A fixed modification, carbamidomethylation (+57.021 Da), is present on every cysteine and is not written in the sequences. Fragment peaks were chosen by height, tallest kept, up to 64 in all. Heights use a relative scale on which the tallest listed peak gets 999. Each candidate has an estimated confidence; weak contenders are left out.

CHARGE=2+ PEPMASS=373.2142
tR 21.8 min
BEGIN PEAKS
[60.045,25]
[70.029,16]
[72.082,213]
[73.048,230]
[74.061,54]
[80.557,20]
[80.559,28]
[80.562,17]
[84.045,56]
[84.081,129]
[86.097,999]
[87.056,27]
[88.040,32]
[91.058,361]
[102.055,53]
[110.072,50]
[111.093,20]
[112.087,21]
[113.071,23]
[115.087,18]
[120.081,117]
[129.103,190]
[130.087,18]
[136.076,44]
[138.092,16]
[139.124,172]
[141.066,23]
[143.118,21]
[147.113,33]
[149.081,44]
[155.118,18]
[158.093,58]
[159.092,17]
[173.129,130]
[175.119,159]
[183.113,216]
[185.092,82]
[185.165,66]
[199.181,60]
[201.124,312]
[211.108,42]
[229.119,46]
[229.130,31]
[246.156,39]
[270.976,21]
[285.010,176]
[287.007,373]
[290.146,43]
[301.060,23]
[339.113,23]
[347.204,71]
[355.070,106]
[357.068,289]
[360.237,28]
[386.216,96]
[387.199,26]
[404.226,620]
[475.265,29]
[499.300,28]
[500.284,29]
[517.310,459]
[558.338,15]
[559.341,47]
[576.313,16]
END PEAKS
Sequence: EVLGTAR (99%)
Mods: none | Molecular formula: C31H56N10O11 | Calculated monoisotopic mass: 744.4130 Da | Mass error: +1.1 ppm | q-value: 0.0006 | Protein match: Large ribosomal subunit protein uL11 (G4V9G5) | Location: 131-137 | Protein's organism: Schistosoma mansoni
Fragment ions:
* 86.10 = imm(L/I)
* 404.23 = y4
* 517.31 = y5
* 201.12 = a2
* 72.08 = imm(V)
* 175.12 = y1
* 386.22 = y4-H2O
* 347.20 = y3
* 158.09 = y1-NH3
* 84.05 = imm(E-H2O)
* 74.06 = imm(T)
* 102.06 = a1
* 229.12 = b2
* 211.11 = b2-H2O
* 246.16 = y2
* 229.13 = y2-NH3
* 500.28 = y5-NH3
* 499.30 = y5-H2O
* 387.20 = y4-NH3
* 112.09 = imm(R-NH3)

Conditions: Source organism: Schistosoma mansoni. The sample: material: esophageal fragment; time: adult, 45 days after mouse infection. The peptides result from digestion with trypsin.